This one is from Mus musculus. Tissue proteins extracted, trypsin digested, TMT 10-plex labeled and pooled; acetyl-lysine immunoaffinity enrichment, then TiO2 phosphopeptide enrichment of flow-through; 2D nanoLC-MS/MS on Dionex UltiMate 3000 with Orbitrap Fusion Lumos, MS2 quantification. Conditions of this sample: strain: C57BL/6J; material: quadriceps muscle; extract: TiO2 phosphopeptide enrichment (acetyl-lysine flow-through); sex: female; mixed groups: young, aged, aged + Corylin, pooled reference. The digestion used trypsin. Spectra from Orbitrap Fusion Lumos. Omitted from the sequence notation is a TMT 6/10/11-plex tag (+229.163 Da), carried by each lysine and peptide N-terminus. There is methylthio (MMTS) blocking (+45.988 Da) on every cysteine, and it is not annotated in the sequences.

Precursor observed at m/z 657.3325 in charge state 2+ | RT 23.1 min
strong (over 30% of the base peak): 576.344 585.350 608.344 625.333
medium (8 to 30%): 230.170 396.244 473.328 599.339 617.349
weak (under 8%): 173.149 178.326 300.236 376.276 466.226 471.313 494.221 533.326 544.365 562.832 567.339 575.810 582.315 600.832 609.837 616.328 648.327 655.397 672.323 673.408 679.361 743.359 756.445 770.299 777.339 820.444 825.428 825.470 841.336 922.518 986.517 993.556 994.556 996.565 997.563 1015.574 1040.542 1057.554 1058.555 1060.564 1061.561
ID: PS[+79.9663]M[+15.9949]EAPK - fairly confident
Elemental formula: C48[13C]8H95N10[15N]2O19PS
Monoisotopic mass: 1312.6504 Da
Mass error: +0.0 ppm
Explained intensity: 42%
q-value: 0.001
Source protein: Titin (Ttn, A2ASS6)
Organism: Mus musculus
Ion assignments: 376.276 = y1, 473.328 = y2, 544.365 = y3, 673.408 = y4, 820.444 = y5, 494.221 = b2, 770.299 = b4, 841.336 = b5, 655.397 = y4-H2O, 756.445 = y5-CH4SO, 396.244 = b2-H3PO4, 672.323 = b4-H3PO4, 743.359 = b5-H3PO4, 777.339 = b5-CH4SO, 466.226 = a2, 608.344 = p-H3PO4^2+, 625.333 = p-CH4SO^2+, 648.327 = p-H2O^2+, 230.170 = cleaved tag